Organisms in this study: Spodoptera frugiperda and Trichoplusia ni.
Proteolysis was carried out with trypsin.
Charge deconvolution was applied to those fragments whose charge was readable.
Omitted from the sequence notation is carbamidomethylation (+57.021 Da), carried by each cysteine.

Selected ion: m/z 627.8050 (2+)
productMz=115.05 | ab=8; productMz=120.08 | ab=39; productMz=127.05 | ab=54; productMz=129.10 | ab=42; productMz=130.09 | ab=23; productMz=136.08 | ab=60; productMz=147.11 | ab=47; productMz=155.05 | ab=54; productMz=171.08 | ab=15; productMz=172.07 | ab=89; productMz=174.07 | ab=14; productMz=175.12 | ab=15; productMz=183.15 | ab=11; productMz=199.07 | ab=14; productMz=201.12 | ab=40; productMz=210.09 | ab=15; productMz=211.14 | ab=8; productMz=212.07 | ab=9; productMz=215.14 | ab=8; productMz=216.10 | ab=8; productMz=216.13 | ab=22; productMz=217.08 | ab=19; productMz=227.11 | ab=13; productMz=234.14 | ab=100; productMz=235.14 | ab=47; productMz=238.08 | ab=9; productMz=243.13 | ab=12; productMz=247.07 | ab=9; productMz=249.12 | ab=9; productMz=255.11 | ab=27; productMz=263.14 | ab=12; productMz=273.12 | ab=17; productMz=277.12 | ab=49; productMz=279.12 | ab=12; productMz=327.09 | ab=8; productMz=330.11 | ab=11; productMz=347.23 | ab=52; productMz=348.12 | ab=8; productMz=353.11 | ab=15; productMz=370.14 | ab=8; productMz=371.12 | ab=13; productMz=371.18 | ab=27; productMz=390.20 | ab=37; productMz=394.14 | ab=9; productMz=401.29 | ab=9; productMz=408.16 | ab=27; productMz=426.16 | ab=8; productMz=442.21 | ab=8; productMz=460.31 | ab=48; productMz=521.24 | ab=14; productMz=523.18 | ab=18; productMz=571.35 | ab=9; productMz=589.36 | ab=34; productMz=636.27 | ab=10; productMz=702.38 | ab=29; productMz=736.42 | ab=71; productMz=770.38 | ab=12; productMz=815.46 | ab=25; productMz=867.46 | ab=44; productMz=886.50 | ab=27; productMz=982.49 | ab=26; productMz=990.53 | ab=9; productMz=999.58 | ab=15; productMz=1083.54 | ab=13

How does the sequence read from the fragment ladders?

Taking the precursor at m/z 627.8050 with its charge of 2+, we get a neutral mass of 1253.595 Da.

Here is the y series, read from the C-terminus and starting from water plus a proton (19.018):
y1 147.11: +128.09 = K
y2 234.14: +87.03 = S
y3 347.23: +113.09 = L/I
y4 460.31: +113.08 = L/I
y5 589.36: +129.05 = E
y6 736.42: +147.06 = F
y7 867.46: +131.04 = M
y8 982.49: +115.03 = D
y9 1083.54: +101.05 = T
Gap between the last y ion and the whole peptide (MH+): 171.06 = maybe G + N; order not shown

Reading the b ions from the N-terminus, with a proton (1.007) as the start:
b2 172.07: +171.06 = maybe G + N; order not shown
b3 273.12: +101.05 = T

What the steps support is [171.06]TDMFELLSK; they leave the rest open. L stands for leucine or isoleucine, which have the same mass.

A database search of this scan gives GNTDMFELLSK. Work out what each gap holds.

171.06 = GN (calculated 171.064)
Peptide mass: 1253.596 Da (calculated).

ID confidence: confident, 99%
Labelled peaks: 234.14 y2 | 172.07 b2 | 736.42 y6 | 155.05 b2-NH3 | 347.23 y3 | 277.12 internal FE | 460.31 y4 | 147.11 y1 | 867.46 y7 | 129.10 y1-H2O | 201.12 internal LS | 120.08 imm(F) | 390.20 internal FEL | 589.36 y5 | 408.16 internal MFE | 255.11 b3-H2O | 982.49 y8 | 130.09 y1-NH3 | 216.13 y2-H2O | 217.08 internal TD | 523.18 internal DMFE | 273.12 b3 | 199.07 internal TD-H2O | 521.24 internal MFEL | 1083.54 y9 | 371.12 b4-NH3 | 243.13 internal EL | 279.12 internal MF | 330.11 internal TDM-H2O | 249.12 internal FE-CO | 571.35 y5-H2O | 394.14 internal DMF | 247.07 internal DM | 216.10 internal NT | 215.14 internal EL-CO | 370.14 b4-H2O | 348.12 internal TDM